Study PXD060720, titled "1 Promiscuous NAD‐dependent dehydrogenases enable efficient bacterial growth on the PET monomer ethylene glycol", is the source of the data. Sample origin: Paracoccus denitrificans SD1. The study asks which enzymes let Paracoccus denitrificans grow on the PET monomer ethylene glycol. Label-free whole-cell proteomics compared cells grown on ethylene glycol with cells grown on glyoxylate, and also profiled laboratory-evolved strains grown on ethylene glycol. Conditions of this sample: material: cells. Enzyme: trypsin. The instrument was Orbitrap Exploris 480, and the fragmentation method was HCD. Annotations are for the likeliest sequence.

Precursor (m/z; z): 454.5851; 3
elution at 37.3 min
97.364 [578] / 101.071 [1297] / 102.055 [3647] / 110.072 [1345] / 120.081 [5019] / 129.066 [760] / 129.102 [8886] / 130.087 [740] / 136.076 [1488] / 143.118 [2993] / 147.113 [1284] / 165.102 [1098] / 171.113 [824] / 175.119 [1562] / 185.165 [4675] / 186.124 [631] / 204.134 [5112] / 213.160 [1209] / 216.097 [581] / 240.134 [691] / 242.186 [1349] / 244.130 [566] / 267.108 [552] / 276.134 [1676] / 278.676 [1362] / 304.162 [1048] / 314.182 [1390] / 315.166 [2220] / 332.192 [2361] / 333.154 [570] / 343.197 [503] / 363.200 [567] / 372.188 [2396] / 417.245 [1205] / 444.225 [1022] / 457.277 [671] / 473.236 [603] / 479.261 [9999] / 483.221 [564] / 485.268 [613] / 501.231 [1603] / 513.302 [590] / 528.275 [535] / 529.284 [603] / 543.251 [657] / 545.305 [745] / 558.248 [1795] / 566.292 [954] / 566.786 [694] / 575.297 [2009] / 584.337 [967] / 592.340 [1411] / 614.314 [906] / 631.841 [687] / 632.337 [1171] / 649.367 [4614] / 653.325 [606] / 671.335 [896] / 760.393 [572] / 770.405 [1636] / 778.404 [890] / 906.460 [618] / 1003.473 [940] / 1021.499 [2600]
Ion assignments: 147.113 y1; 204.134 y2; 332.192 y3; 479.261 y4; 240.134 y4²⁺; 592.340 y5; 649.367 y6; 778.404 y7; 906.460 y9; 1021.499 y10; 575.297 y11²⁺; 631.841 y12²⁺; 213.160 b2; 513.302 b5; 584.337 b6; 770.405 b8; 129.102 y1-H2O; 130.087 y1-NH3; 186.124 y2-H2O; 314.182 y3-H2O; 315.166 y3-NH3; 632.337 y6-NH3; 760.393 y7-H2O; 1003.473 y10-H2O; 566.292 y11-H2O²⁺; 566.786 y11-NH3²⁺; 185.165 a2; 129.066 internal-GA; 143.118 internal-GI-CO; 171.113 internal-GI; 242.186 internal-LK; 244.130 internal-KN[Deamidated]; 276.134 internal-FQ; 333.154 internal-FQG; 372.188 internal-KN[Deamidated]GA; 101.071 immonium Q; 102.055 immonium E; 120.081 immonium F
Potential peptides:
1. VLKN[Deamidated]GAEGIFQGK, 98%
Chemical formula: C61H100N16O19 | Calculated monoisotopic mass: 1360.7351 Da | Mass error: -1.2 ppm | Matched intensity: 77% | Backbone bonds with an ion: 12 of 12 | From protein: SufBD protein (Pden_3967, A1B939) | Protein's organism: Paracoccus denitrificans | Observed mass: 1360.733 Da